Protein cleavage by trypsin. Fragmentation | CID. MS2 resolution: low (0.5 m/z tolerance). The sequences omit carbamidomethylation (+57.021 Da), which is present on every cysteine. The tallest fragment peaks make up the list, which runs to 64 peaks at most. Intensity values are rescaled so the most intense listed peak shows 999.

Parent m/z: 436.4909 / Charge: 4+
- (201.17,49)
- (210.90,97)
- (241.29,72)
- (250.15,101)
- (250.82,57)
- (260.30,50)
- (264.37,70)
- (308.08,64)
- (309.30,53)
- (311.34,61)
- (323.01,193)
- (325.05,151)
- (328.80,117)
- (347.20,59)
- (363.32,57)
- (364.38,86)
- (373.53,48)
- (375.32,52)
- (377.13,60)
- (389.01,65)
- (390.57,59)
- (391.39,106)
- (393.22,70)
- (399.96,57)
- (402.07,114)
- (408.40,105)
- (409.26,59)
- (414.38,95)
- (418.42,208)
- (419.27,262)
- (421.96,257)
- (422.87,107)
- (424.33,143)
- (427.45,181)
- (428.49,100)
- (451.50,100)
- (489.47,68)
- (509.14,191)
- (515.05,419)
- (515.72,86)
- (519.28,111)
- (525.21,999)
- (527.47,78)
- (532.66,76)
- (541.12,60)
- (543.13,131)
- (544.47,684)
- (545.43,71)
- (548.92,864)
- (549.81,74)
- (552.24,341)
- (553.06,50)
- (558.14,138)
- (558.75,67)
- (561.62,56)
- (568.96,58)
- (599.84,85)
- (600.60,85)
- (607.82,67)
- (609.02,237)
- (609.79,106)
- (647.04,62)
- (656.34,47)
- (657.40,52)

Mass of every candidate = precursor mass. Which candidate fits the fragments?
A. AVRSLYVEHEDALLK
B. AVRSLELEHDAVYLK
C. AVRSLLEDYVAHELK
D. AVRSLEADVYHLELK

Answer: D, AVRSLEADVYHLELK. Matching the b and y ions to the spectrum gives 9 for A, 14 for B, 11 for C and 19 for D.

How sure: secure, 99%
Peak identities: 260.30 (y(2)), 328.80 (b(6)++), 364.38 (b(7)++), 414.38 (b(4)), 421.96 (b(8)++), 451.50 (y(7)++), 509.14 (y(8)++ or b(5)-H2O), 525.21 (y(13)+++), 527.47 (b(5)), 544.47 (y(9)++), 558.14 (y(14)+++), 609.02 (y(10)++), 656.34 (b(6))